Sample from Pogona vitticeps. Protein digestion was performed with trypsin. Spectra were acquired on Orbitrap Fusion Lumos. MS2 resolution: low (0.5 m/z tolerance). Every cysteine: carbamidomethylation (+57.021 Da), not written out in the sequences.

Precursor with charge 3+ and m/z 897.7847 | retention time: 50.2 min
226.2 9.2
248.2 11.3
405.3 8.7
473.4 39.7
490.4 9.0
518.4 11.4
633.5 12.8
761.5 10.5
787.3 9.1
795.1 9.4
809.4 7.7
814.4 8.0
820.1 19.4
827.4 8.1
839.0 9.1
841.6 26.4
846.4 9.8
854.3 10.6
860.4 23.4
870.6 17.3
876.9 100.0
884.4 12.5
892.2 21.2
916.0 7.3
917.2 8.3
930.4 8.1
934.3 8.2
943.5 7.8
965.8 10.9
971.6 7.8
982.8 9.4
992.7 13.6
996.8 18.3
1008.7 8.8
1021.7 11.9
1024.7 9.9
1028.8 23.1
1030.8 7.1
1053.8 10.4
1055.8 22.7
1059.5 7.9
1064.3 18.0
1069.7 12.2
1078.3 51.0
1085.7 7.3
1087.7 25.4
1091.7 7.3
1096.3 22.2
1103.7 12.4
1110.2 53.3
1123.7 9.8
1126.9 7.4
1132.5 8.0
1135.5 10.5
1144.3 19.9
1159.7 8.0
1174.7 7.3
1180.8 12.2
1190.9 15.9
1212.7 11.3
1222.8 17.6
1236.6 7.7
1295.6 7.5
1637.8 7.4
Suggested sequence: LGPHLDKVGGEALSRM[Oxidation]FCAYPQTK
How sure: firm, 99%
Molecular formula: C118H187N33O35S2; Precursor error: +0.5 ppm; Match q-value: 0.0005; Protein match: Hemoglobin subunit alpha-D-like (LOC110089112, A0A6J0V5V6); Position in protein: 18-41; Organism: Pogona vitticeps; Stretches of unproven order: L1-G2, V8-E11, L13-A19, P21-Q22, T23-K24
Assignments: [(248.2, "y(2)"), (405.3, "b(4)"), (473.4, "y(4)"), (490.4, "a(5)"), (518.4, "b(5)"), (633.5, "b(6)"), (761.5, "b(7)"), (795.1, "y(13)^2+"), (841.6, "y(22)^3+"), (860.4, "y(23)^3+ or b(8)"), (892.2, "precursor-H2O^3+"), (1028.8, "b(19)^2+"), (1085.7, "b(11)-H2O"), (1087.7, "y(19)^2+"), (1103.7, "b(11)"), (1110.2, "b(20)^2+"), (1144.3, "y(20)^2+"), (1174.7, "b(12)"), (1212.7, "y(21)^2+"), (1222.8, "b(22)^2+")]